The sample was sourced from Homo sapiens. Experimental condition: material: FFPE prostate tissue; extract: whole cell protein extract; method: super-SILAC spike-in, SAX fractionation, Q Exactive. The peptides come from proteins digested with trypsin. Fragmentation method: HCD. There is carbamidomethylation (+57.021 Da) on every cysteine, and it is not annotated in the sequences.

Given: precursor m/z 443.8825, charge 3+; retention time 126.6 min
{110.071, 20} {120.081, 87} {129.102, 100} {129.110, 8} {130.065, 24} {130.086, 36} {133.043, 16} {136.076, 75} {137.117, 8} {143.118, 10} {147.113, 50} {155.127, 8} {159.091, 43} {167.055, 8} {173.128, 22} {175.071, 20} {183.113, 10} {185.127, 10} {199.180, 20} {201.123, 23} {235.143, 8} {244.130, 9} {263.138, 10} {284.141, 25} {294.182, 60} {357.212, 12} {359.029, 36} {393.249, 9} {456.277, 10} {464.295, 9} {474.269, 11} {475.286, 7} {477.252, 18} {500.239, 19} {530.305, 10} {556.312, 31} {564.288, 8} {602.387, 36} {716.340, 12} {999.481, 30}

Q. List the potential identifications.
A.
#1 DSKPWCYVFK (0.99)

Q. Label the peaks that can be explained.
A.
147.113	y1 +K
294.182	y2 +F
393.249	y3 +V
556.312	y4 +Y
716.340	y5 +C
999.481	y7 +PW
500.239	y7 2+
564.288	y8 2+ +K
129.102	y1-H2O
130.086	y1-NH3
175.071	a2
235.143	internal YV-CO
263.138	internal YV
284.141	internal PW
120.081	immonium F
133.043	immonium C(cam)
136.076	immonium Y
159.091	immonium W